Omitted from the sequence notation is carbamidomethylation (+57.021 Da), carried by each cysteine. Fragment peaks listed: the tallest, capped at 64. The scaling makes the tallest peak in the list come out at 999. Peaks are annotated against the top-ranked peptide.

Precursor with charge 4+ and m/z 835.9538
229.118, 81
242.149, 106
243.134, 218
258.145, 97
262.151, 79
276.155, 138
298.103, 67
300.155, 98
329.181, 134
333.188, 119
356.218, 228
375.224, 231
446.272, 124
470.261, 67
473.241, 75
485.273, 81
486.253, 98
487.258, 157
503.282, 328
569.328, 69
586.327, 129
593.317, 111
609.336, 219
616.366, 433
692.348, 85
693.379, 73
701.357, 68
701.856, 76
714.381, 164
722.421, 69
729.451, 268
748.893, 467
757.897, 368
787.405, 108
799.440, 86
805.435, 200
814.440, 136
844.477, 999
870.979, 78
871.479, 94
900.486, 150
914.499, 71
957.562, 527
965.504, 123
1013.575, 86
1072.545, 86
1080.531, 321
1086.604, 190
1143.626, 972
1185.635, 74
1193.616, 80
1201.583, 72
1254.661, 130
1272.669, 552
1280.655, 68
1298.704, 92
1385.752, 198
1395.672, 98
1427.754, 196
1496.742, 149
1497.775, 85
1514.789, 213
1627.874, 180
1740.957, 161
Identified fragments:
229.118 → internal ID
242.149 → internal QL
243.134 → internal LE
258.145 → y2-H2O
276.155 → y2
300.155 → internal LEG
329.181 → internal LSQ
356.218 → b3
375.224 → y3
470.261 → internal DILQ
473.241 → internal LEMV
485.273 → y4-H2O
486.253 → y4-NH3
487.258 → b4
503.282 → y4
586.327 → b5
593.317 → b10++
616.366 → y5
693.379 → y12++
714.381 → b12++
729.451 → y6
748.893 → b13-H2O++
757.897 → b13++
799.440 → b7
805.435 → b14-H2O++
814.440 → b14++
844.477 → y7
870.979 → b15++
871.479 → b15++ M+1
900.486 → b8
914.499 → b16++
957.562 → y8
1086.604 → y9
1143.626 → y10
1185.635 → b10
1254.661 → y11-H2O
1272.669 → y11
1298.704 → b11
1385.752 → y12
1427.754 → b12
1514.789 → b13
1627.874 → b14
1740.957 → b15
Peptide: ILEMVNVTERLESLLSQLEGEIDILQVEK
Match confidence: 99%
PTMs: none
Chemical formula: C146H250N36O50S
Calculated mass: 3339.7847 Da
Explained intensity: 81%
Bond coverage: 23 of 28
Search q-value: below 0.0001
Organism: Cupriavidus necator
Observed mass: 3339.786 Da
Residues the ladder does not order: I1-E3, N6-V7, E9-R10, E28-K29

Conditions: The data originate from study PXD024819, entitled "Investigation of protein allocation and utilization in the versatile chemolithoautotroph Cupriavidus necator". Source organism: Cupriavidus necator H16. Conditions of this sample: strain: H16 (DSM 428); genome: GCA_000009285.2; material: whole cells; setting: chemostat steady state; medium: minimal medium, ammonium limitation (fructose carbon source); dilution rate: 0.20 per hour. Proteins were digested with trypsin. Spectra from Q Exactive HF, fragmentation method HCD.